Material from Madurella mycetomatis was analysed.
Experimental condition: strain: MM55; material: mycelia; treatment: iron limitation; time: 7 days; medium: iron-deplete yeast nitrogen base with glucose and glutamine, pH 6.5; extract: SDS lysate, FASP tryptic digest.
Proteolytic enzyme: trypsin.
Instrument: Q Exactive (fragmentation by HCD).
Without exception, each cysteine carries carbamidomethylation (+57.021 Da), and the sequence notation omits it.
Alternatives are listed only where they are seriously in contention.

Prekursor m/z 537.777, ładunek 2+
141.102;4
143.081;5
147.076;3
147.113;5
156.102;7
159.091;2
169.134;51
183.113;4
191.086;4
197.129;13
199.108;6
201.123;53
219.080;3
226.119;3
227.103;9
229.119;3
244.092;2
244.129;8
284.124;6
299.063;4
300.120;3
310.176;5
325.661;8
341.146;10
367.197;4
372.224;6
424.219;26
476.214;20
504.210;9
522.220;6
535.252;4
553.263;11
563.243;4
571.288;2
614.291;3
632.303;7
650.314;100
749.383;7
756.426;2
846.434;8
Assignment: DIPVPEGGYK
Match probability: 99%
Elemental formula: C49H75N11O16; Intensity explained: 79%; Bond coverage: 8 of 9; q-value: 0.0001; Protein: sphingolipid C(9)-methyltransferase (MMYC01_203310, A0A175W8H5); Taxon: Madurella mycetomatis; Precursor neutral mass: 1073.539 Da; Residues whose order the peaks leave open: D1-I2
Identified fragments:
147.11 y1
169.13 int. PV-CO
197.13 int. PV
199.11 int. PE-CO
201.12 a2
227.10 int. PE
229.12 b2
244.09 int. EGG
284.12 int. PEG
310.18 y2
325.66 y6++
341.15 int. PEGG
367.20 y3
424.22 y4
504.21 int. PEGGY
535.25 y5-H2O
553.26 y5
632.30 y6-H2O
650.31 y6
749.38 y7
846.43 y8